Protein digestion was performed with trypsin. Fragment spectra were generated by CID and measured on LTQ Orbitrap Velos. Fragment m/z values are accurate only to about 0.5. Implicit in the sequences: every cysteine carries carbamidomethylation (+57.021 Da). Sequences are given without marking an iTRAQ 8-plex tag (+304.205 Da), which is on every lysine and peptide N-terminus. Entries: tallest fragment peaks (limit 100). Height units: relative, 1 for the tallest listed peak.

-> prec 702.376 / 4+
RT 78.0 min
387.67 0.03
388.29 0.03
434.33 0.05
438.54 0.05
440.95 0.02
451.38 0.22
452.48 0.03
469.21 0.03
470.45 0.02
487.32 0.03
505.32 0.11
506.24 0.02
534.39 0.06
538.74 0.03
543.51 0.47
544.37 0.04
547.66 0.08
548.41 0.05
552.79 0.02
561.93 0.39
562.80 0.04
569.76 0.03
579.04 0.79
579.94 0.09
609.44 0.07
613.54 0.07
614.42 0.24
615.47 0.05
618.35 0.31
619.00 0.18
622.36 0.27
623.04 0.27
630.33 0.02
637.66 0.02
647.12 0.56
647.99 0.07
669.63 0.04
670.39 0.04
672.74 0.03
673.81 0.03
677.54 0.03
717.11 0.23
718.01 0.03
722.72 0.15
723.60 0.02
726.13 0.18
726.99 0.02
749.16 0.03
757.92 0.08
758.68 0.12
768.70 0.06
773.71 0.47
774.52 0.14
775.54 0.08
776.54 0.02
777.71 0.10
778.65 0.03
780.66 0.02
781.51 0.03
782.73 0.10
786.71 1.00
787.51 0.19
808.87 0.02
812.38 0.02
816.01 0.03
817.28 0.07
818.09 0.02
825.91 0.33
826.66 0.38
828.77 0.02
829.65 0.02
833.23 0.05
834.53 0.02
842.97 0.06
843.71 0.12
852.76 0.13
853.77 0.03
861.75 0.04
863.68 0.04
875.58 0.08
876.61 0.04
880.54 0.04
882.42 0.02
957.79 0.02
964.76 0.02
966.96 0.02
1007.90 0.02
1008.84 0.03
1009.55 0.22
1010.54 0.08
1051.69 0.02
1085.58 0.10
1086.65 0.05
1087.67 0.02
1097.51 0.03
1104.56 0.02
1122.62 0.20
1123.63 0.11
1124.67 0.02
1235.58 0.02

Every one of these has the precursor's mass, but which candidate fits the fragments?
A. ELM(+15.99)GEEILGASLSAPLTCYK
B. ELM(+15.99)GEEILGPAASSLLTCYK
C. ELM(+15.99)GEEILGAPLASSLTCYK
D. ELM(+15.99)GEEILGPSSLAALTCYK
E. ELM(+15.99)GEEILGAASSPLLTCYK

A

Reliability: almost certain, 99%
Identified fragments:
| m/z | ion |
|---|---|
| 786.71 | y12++ |
| 579.04 | y7++ |
| 647.12 | b9++ |
| 543.51 | y6++ |
| 773.71 | b12-H2O++ |
| 561.93 | b7++ |
| 825.91 | b13++ |
| 618.35 | b8++ |
| 622.36 | y8++ |
| 614.42 | y2+ |
| 717.11 | b11-H2O++ |
| 451.38 | y1+ |
| 1009.55 | b6+ |
| 1122.62 | b7+ |
| 726.13 | b11++ |
| 722.72 | y10++ |
| 852.76 | b14-H2O++ |
| 1123.63 | b7+ isotope |
| 505.32 | b6++ |
| 782.73 | b12++ |
| 777.71 | y12-H2O++ |
| 1085.58 | y6+ |
| 1010.54 | b6+ isotope |
| 757.92 | y11++ |
| 875.58 | y4+ |
| 842.97 | y13++ |
| 1086.65 | y6+ isotope |
| 615.47 | y2+ isotope |
| 880.54 | b5+ |
| 876.61 | y4+ isotope |
| 452.48 | y1+ isotope |
| 1104.56 | b7-H2O+ |